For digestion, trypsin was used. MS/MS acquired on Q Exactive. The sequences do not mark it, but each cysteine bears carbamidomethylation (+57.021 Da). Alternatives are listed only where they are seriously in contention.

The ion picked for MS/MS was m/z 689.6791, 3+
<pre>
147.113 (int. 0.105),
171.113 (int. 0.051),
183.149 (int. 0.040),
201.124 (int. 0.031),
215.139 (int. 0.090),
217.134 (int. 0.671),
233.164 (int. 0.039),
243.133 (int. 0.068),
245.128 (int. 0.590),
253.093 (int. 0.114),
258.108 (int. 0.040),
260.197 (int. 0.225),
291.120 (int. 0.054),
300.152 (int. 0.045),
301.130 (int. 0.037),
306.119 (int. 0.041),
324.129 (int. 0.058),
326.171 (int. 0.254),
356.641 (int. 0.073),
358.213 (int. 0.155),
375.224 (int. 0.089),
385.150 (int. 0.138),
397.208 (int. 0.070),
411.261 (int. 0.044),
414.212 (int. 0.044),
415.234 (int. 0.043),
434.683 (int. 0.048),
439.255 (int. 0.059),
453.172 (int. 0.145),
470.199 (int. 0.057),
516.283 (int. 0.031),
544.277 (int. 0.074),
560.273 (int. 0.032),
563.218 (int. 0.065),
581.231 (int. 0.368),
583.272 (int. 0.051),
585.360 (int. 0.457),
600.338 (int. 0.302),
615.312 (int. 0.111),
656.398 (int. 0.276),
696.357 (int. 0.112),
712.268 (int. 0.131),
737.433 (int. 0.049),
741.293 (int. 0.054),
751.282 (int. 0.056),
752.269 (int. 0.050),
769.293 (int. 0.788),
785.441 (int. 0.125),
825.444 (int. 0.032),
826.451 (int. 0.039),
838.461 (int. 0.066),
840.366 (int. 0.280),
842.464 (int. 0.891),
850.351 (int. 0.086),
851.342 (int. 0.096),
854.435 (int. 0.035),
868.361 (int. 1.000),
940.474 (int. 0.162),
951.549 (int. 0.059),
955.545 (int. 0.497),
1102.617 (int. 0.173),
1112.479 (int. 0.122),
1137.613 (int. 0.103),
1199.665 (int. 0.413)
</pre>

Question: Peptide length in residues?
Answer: 19 amino acid residues.

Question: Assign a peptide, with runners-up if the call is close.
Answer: HDAEQMGVPFLGEAPLDIK
Match confidence: 99%

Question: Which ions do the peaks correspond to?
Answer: 147.11 y1 +K; 260.20 y2 +I; 375.22 y3 +D; 585.36 y5 +PL; 656.40 y6 +A; 785.44 y7 +E; 842.46 y8 +G; 955.55 y9 +L; 1102.62 y10 +F; 1199.67 y11 +P; 600.34 y11++; 253.09 b2 +HD; 324.13 b3 +A; 453.17 b4 +E; 581.23 b5 +Q; 291.12 b5++; 712.27 b6 +M; 356.64 b6++; 769.29 b7 +G; 385.15 b7++; 868.36 b8 +V; 434.68 b8++; 1112.48 b10 +PF; 306.12 b3-H2O; 563.22 b5-H2O; 751.28 b7-H2O; 752.27 b7-NH3; 850.35 b8-H2O; 851.34 b8-NH3; 741.29 a7; 840.37 a8; 171.11 internal LG; 217.13 internal PF-CO; 245.13 internal PF; 258.11 internal EQ; 300.15 internal LGE; 326.17 internal PLD; 358.21 internal PFL; 397.21 internal APLD; 415.23 internal PFLG; 439.26 internal PLDI; 544.28 internal PFLGE; 615.31 internal PFLGEA